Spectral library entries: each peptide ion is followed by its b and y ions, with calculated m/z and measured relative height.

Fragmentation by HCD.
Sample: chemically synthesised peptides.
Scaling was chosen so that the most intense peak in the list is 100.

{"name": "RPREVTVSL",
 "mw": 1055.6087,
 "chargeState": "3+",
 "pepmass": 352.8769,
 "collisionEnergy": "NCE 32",
 "peaks": [[132.102, 75, "y1"], [205.635, 6, "b3²⁺"], [219.134, 29, "y2"], [254.161, 6, "b2"], [270.156, 42, "b4²⁺"], [319.690, 18, "b5²⁺"], [370.214, 100, "b6²⁺"], [410.262, 5, "b3"], [419.250, 12, "y4"], [419.748, 25, "b7²⁺"], [463.264, 14, "b8²⁺"], [739.421, 7, "b6"], [838.489, 5, "b7"]]}

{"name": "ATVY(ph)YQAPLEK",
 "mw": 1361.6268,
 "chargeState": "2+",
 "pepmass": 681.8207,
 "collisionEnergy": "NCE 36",
 "peaks": [[147.113, 9, "y1"], [173.092, 14, "b2"], [272.160, 2, "b3"], [276.155, 20, "y2"], [389.239, 7, "y3"], [486.292, 100, "y4"], [515.190, 5, "b4"], [557.329, 37, "y5"], [595.778, 2, "y9²⁺"], [685.388, 9, "y6"], [806.312, 1, "b6"], [848.451, 23, "y7"], [1091.481, 24, "y8"], [1190.549, 4, "y9"]]}

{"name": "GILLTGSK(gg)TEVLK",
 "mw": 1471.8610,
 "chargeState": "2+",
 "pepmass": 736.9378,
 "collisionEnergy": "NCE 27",
 "peaks": [[147.113, 8, "y1"], [171.113, 16, "b2"], [260.197, 9, "y2"], [284.197, 70, "b3"], [359.265, 3, "y3"], [397.281, 12, "b4"], [459.766, 1, "y7²⁺"], [488.308, 4, "y4"], [498.329, 9, "b5"], [538.801, 18, "y9²⁺"], [555.350, 1, "b6"], [589.356, 7, "y5"], [595.343, 26, "y10²⁺"], [651.885, 26, "y11²⁺"], [708.427, 4, "y12²⁺"], [831.493, 7, "y6"], [884.520, 2, "b8"], [918.525, 14, "y7"], [975.547, 75, "y8"], [985.568, 1, "b9"], [1076.595, 100, "y9"], [1114.610, 4, "b10"], [1189.679, 34, "y10"], [1213.679, 5, "b11"], [1302.763, 8, "y11"], [1326.763, 4, "b12"]]}

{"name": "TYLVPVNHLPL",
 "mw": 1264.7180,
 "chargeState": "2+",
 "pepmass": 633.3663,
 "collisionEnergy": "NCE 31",
 "peaks": [[132.102, 1, "y1"], [229.155, 22, "y2"], [265.118, 100, "b2"], [342.239, 1, "y3"], [378.202, 83, "b3"], [395.235, 11, "y7²⁺"], [444.769, 1, "y8²⁺"], [477.271, 7, "b4"], [479.298, 2, "y4"], [593.341, 2, "y5"], [789.462, 46, "y7"], [888.530, 10, "y8"], [924.494, 2, "b8"], [1001.614, 7, "y9"], [1037.578, 3, "b9"]]}

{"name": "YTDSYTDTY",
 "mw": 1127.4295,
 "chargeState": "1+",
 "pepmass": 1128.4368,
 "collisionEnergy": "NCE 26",
 "peaks": [[182.081, 3, "y1"], [265.118, 37, "b2"], [283.129, 22, "y2"], [380.145, 56, "b3"], [398.156, 8, "y3"], [467.177, 100, "b4"], [499.203, 22, "y4"], [630.241, 57, "b5"], [662.267, 26, "y5"], [731.288, 58, "b6"], [749.299, 8, "y6"], [846.315, 82, "b7"], [864.326, 6, "y7"], [947.363, 57, "b8"], [965.373, 3, "y8"]]}

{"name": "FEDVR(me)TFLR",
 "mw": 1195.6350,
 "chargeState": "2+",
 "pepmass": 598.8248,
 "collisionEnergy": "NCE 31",
 "peaks": [[175.119, 14, "y1"], [277.118, 4, "b2"], [288.203, 1, "y2"], [353.722, 1, "y5²⁺"], [392.145, 5, "b3"], [403.256, 100, "y6²⁺"], [435.271, 1, "y3"], [460.769, 13, "y7²⁺"], [525.291, 1, "y8²⁺"], [536.319, 5, "y4"], [909.446, 4, "b7"], [1022.531, 8, "b8"]]}

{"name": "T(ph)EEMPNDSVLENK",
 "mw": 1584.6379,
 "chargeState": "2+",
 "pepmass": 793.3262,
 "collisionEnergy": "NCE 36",
 "peaks": [[147.113, 30, "y1"], [261.156, 37, "y2"], [311.064, 7, "b2"], [390.198, 16, "y3"], [440.106, 23, "b3"], [503.282, 45, "y4"], [508.256, 21, "y9²⁺"], [602.351, 9, "y5"], [689.383, 24, "y6"], [804.410, 19, "y7"], [918.453, 18, "y8"], [1015.505, 100, "y9"], [1146.546, 32, "y10"]]}

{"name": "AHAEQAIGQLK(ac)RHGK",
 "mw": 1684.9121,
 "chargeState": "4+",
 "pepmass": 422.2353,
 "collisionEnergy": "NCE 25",
 "peaks": [[147.113, 3, "y1"], [209.103, 6, "b2"], [269.124, 7, "b5²⁺"], [280.140, 3, "b3"], [304.643, 3, "b6²⁺"], [322.526, 1, "y8³⁺"], [360.221, 5, "y9³⁺"], [390.746, 1, "y6²⁺"], [409.183, 5, "b4"], [454.775, 2, "y7²⁺"], [483.286, 100, "y8²⁺"], [497.294, 1, "y4"], [537.242, 13, "b5"], [539.828, 43, "y9²⁺"], [575.346, 20, "y10²⁺"], [608.279, 26, "b6"], [667.400, 1, "y5"], [780.484, 3, "y6"]]}

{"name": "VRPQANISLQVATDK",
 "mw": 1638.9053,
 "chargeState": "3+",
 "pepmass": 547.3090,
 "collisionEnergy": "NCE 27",
 "peaks": [[147.113, 4, "y1"], [256.177, 13, "b2"], [262.140, 7, "y2"], [276.666, 6, "b5²⁺"], [331.179, 5, "y6²⁺"], [333.688, 47, "b6²⁺"], [363.187, 15, "y3"], [387.721, 10, "y7²⁺"], [390.230, 34, "b7²⁺"], [431.237, 3, "y8²⁺"], [433.746, 29, "b8²⁺"], [434.225, 35, "y4"], [481.288, 26, "b4"], [487.779, 3, "y9²⁺"], [490.288, 5, "b9²⁺"], [533.293, 45, "y5"], [552.325, 19, "b5"], [554.317, 10, "b10²⁺"], [603.851, 4, "b11²⁺"], [639.370, 3, "b12²⁺"], [661.352, 62, "y6"], [666.368, 100, "b6"], [692.875, 5, "y13²⁺"], [774.436, 60, "y7"], [779.452, 31, "b7"], [861.468, 99, "y8"], [866.484, 24, "b8"], [974.552, 11, "y9"], [979.568, 11, "b9"], [1088.595, 2, "y10"], [1107.627, 5, "b10"]]}

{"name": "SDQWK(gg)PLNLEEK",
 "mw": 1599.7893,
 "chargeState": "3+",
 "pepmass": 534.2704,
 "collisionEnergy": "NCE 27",
 "peaks": [[147.113, 4, "y1"], [203.066, 13, "b2"], [276.155, 7, "y2"], [316.666, 1, "y5²⁺"], [331.125, 17, "b3"], [380.175, 10, "b5²⁺"], [405.198, 4, "y3"], [421.735, 44, "y7²⁺"], [485.243, 2, "b7²⁺"], [517.204, 14, "b4"], [518.282, 9, "y4"], [542.803, 20, "y8²⁺"], [632.325, 29, "y5"], [635.843, 18, "y9²⁺"], [699.872, 3, "y10²⁺"], [727.849, 1, "b11²⁺"], [745.409, 14, "y6"], [757.386, 2, "y11²⁺"], [759.342, 12, "b5"], [842.462, 100, "y7"], [969.479, 1, "b7"]]}

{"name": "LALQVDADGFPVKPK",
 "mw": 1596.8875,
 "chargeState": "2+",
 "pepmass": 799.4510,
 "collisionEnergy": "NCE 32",
 "peaks": [[147.113, 5, "y1"], [185.128, 58, "b2"], [244.166, 62, "y2"], [298.213, 24, "b3"], [372.261, 31, "y3"], [426.271, 26, "b4"], [471.329, 2, "y4"], [525.340, 9, "b5"], [568.382, 78, "y5"], [586.819, 4, "y11²⁺"], [640.366, 5, "b6"], [650.848, 11, "y12²⁺"], [707.390, 23, "y13²⁺"], [711.404, 2, "b7"], [715.450, 6, "y6"], [742.909, 9, "y14²⁺"], [772.472, 48, "y7"], [826.430, 2, "b8"], [883.452, 3, "b9"], [887.499, 24, "y8"], [958.536, 33, "y9"], [1030.520, 6, "b10"], [1073.563, 100, "y10"], [1172.631, 91, "y11"], [1226.642, 1, "b12"], [1300.690, 26, "y12"], [1413.774, 7, "y13"], [1484.811, 2, "y14"]]}

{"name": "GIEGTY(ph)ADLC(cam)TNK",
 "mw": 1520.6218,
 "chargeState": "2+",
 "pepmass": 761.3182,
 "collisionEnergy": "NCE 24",
 "peaks": [[147.113, 5, "y1"], [171.113, 63, "b2"], [261.156, 13, "y2"], [300.155, 24, "b3"], [357.177, 9, "b4"], [362.203, 24, "y3"], [458.225, 13, "b5"], [522.234, 45, "y4"], [583.233, 18, "y9²⁺"], [611.744, 47, "y10²⁺"], [635.318, 25, "y5"], [676.265, 100, "y11²⁺"], [701.254, 10, "b6"], [750.345, 37, "y6"], [772.291, 5, "b7"], [821.382, 49, "y7"], [887.318, 4, "b8"], [1000.402, 8, "b9"], [1064.412, 49, "y8"], [1165.459, 24, "y9"], [1222.481, 81, "y10"], [1351.524, 10, "y11"], [1375.524, 3, "b12"]]}